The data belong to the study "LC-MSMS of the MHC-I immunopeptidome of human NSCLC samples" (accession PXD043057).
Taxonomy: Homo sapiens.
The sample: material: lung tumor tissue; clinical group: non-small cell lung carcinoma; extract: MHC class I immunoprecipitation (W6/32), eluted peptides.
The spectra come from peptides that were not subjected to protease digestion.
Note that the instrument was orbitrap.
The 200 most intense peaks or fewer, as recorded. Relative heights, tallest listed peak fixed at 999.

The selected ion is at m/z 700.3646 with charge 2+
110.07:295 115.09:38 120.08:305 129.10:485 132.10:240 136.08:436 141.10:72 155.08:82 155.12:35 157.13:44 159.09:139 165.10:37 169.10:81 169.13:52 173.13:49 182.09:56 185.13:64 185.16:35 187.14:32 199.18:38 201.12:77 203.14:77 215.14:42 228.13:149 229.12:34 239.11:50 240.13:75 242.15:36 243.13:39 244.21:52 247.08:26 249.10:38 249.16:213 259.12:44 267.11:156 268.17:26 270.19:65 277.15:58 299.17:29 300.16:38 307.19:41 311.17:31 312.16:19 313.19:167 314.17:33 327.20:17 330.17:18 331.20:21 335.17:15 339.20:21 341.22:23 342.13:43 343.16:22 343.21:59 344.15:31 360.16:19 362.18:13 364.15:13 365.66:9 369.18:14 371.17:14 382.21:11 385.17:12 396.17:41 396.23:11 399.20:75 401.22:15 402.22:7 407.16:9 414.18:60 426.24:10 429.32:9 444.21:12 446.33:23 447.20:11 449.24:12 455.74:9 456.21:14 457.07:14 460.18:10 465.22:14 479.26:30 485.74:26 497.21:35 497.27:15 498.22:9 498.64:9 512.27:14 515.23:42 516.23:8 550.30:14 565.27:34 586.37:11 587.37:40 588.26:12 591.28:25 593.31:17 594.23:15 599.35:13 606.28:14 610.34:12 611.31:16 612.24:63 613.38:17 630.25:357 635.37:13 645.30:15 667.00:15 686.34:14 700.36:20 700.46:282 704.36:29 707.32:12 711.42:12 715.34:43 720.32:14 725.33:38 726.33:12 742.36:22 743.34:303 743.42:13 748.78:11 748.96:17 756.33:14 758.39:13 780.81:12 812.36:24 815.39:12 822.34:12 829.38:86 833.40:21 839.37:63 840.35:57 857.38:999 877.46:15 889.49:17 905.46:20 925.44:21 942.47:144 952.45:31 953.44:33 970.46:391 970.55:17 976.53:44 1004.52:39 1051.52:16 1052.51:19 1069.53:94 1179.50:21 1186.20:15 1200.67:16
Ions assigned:
* 857.38 = b7
* 970.46 = b8
* 630.25 = b5
* 120.08 = F immonium
* 743.34 = b6
* 110.07 = H immonium
* 132.10 = y1
* 313.19 = y3-H2O
* 267.11 = b2
* 228.13 = internal-LN
* 942.47 = a8
* 1069.53 = b9
* 829.38 = a7
* 203.14 = y2
* 201.12 = internal-DL-CO
* 185.13 = y2-H2O
* 839.37 = b7-H2O
* 612.24 = b5-H2O
* 414.18 = b3
* 840.35 = b7-NH3
* 239.11 = a2
* 715.34 = a6
* 515.23 = b4
* 396.17 = b3-H2O
* 249.10 = b2-H2O
* 725.33 = b6-H2O
* 497.21 = b4-H2O
* 229.12 = internal-DL
* 314.17 = y3-NH3
* 953.44 = b8-NH3
* 952.45 = b8-H2O
* 299.17 = internal-VQA
* 485.74 = b8++
* 341.22 = internal-LNL
* 343.16 = internal-DLN
* 331.20 = y3
* 700.36 = p++
* 1052.51 = b9-NH3
* 312.16 = internal-TDL-H2O
* 330.17 = internal-TDL
* 327.20 = internal-NLV
* 1051.52 = b9-H2O
* 364.15 = internal-FTD
* 444.21 = internal-TDLN
* 726.33 = b6-H2O isotope
* 498.22 = b4-H2O isotope
* 516.23 = b4 isotope
Candidate: HEFTDLNLVQAL [very strong]
Modified residues: none
Formula: C63H98N16O20
Monoisotopic mass: 1398.7143 Da
Mass error: +0.2 ppm
Intensity explained: 54%
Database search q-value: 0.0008
Stretches of unproven order: H1-E2